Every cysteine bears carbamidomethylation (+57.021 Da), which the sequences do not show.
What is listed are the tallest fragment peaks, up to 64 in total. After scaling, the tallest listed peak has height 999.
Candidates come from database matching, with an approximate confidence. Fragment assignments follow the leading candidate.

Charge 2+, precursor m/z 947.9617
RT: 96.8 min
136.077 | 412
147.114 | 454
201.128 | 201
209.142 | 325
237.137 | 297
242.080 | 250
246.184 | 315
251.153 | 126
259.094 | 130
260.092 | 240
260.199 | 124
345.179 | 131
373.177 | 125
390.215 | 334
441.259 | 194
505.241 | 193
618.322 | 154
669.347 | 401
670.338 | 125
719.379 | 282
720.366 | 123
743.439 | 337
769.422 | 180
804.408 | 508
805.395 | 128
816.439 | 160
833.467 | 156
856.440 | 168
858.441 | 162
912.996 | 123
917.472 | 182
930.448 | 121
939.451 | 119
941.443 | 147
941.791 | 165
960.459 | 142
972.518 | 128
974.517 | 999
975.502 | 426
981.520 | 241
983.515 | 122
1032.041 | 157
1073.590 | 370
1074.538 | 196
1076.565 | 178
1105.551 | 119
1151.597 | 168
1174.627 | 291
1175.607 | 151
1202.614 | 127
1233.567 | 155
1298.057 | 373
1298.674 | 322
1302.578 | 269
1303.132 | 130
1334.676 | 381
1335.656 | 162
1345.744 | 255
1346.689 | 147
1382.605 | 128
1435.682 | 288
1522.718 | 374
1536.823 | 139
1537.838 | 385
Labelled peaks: [(242.08, "b3-H2O+"), (260.09, "b3+"), (345.18, "a4+"), (373.18, "b4+"), (390.22, "y4+"), (505.24, "y5+"), (618.32, "y6+"), (804.41, "y7+"), (917.47, "y8+"), (939.45, "parent-NH3++"), (974.52, "y9+"), (1073.59, "y10+"), (1174.63, "y11+"), (1334.68, "y12+"), (1435.68, "y13+"), (1522.72, "y14+")]
Plausible peptides:
  DSGLSTCTVGLWIDAGSR | 0.99
Mods: only the fixed ones
Elemental formula: C79H127N23O29S
Monoisotopic mass: 1893.8891 Da
Precursor error: +10.4 ppm
From protein: Mitochondrial-processing peptidase subunit beta (PMPCB, O75439)
Protein positions: 73-90
Species: Homo sapiens
Cleavage: one end was not made by the enzyme
Residues the ladder does not order: D1-G3, A15-R18

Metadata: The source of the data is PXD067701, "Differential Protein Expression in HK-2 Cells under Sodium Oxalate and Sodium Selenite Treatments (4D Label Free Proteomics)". The sample derives from Homo sapiens. Conditions of this sample: strain: HK-2; material: cells. Peptides were produced with trypsin as the protease. The spectra come from Q Exactive, and fragmentation was by HCD.